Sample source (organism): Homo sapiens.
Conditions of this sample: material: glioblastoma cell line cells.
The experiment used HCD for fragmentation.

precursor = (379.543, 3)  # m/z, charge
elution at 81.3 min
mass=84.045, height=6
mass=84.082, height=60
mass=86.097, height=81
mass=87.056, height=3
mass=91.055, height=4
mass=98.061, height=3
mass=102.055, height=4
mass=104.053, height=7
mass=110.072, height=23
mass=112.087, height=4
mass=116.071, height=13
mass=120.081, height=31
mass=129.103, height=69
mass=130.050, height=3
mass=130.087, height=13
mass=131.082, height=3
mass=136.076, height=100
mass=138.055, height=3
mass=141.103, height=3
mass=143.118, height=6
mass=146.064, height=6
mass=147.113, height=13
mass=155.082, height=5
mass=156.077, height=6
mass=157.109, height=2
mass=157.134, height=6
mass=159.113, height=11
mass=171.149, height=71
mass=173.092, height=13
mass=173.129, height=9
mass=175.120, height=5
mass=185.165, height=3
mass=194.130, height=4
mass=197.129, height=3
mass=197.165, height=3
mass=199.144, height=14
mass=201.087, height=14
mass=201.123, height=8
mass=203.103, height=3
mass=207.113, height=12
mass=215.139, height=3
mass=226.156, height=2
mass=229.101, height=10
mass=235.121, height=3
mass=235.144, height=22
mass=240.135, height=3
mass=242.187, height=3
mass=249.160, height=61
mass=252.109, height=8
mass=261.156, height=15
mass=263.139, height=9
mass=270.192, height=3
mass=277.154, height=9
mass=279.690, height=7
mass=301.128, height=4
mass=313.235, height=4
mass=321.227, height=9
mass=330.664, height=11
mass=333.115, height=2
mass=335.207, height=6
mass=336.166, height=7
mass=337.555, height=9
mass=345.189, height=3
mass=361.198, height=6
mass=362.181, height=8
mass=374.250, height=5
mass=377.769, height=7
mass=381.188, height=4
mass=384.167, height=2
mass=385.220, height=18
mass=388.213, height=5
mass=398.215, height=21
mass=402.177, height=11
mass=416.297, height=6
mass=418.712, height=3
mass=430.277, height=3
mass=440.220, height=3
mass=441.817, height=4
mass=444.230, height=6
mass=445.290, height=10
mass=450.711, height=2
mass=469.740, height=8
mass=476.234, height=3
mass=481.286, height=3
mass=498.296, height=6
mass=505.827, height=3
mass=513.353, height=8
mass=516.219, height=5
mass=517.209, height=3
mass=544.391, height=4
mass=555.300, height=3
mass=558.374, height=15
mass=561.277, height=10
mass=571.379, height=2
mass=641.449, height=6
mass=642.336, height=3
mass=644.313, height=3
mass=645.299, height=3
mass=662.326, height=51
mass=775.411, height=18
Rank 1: VVYITYHNK
Probability: 99%
Mods: none
Formula: C54H81N13O14
Calculated monoisotopic mass: 1135.6026 Da
Explained intensity: 53%
Source protein: Keratinocyte-associated transmembrane protein 2 (KCT2, Q8NC54)
Species: Homo sapiens
Fragment matches: imm K-NH3 84.082, imm L/I 86.097, imm N 87.056, imm H 110.072, y1-H2O 129.103, y1-NH3 130.087, y2²⁺ 131.082, imm Y 136.076, y1 147.113, a2 171.149, b2 199.144, y2 261.156, y3-NH3 381.188, int(TYH-H2O) 384.167, y6²⁺ 388.213, y3 398.215, int(TYH) 402.177, y7²⁺ 469.740, int(TYHN) 516.219, y4 561.277, y5-H2O 644.313, y5-NH3 645.299, y5 662.326, y6 775.411